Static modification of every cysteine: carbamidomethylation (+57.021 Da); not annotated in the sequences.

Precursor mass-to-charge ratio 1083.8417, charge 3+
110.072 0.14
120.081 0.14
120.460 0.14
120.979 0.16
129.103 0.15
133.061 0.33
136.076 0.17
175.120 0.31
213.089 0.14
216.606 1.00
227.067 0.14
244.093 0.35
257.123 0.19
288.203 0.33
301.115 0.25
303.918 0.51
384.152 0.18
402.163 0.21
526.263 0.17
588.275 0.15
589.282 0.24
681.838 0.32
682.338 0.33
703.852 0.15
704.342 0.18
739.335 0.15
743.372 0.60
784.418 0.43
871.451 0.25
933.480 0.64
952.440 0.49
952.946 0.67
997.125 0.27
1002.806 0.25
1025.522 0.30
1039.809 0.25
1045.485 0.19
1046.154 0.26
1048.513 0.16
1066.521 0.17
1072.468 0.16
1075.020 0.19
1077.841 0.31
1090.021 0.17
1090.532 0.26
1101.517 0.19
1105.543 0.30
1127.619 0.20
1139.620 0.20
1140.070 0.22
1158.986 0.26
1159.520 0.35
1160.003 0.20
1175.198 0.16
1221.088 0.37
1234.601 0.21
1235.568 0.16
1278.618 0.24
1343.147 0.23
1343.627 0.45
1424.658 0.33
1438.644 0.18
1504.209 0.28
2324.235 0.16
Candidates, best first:
1) DQGTYEDYVEGLRVFDKEGN[+0.9840]GTVMGAEIR - 90%
PTMs: deamidation on N20; Calculated mass: 3248.4932 Da; Matched intensity: 33%; Cleavages seen: 12 of 28; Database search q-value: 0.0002; Source protein: Myosin light polypeptide 6 (Myl6, Q60605); Protein positions: 82-110; Protein's organism: Mus musculus
Ions assigned:
110.072 0.14 unknown
120.081 0.14 imm(F)
120.460 0.14 unknown
120.979 0.16 unknown
129.103 0.15 unknown
133.061 0.33 unknown
136.076 0.17 imm(Y)
175.120 0.31 y1
213.089 0.14 unknown
216.606 1.00 unknown
227.067 0.14 b2-NH3
244.093 0.35 b2
257.123 0.19 unknown
288.203 0.33 y2
301.115 0.25 b3
303.918 0.51 unknown
384.152 0.18 b4-H2O
402.163 0.21 b4
526.263 0.17 unknown
588.275 0.15 unknown
589.282 0.24 unknown
681.838 0.32 y13^2
682.338 0.33 y13^2 13C
703.852 0.15 unknown
704.342 0.18 unknown
739.335 0.15 unknown
743.372 0.60 unknown
784.418 0.43 unknown
871.451 0.25 unknown
933.480 0.64 y9
952.440 0.49 unknown
952.946 0.67 unknown
997.125 0.27 unknown
1002.806 0.25 y27^3
1025.522 0.30 y19^2
1039.809 0.25 unknown
1045.485 0.19 unknown
1046.154 0.26 unknown
1048.513 0.16 y10
1066.521 0.17 unknown
1072.468 0.16 unknown
1075.020 0.19 unknown
1077.841 0.31 p-H2O^3
1090.021 0.17 unknown
1090.532 0.26 unknown
1101.517 0.19 b19^2
1105.543 0.30 y11
1127.619 0.20 unknown
1139.620 0.20 unknown
1140.070 0.22 unknown
1158.986 0.26 unknown
1159.520 0.35 unknown
1160.003 0.20 unknown
1175.198 0.16 unknown
1221.088 0.37 unknown
1234.601 0.21 unknown
1235.568 0.16 unknown
1278.618 0.24 y23^2
1343.147 0.23 y24^2
1343.627 0.45 unknown
1424.658 0.33 y25^2
1438.644 0.18 unknown
1504.209 0.28 unknown
2324.235 0.16 unknown

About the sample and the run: The sample was prepared from Mus musculus. Recorded for this sample: genotype: wild type; health: healthy. The digestion used trypsin. MS2 spectra: HCD, acquired on Q Exactive HF-X.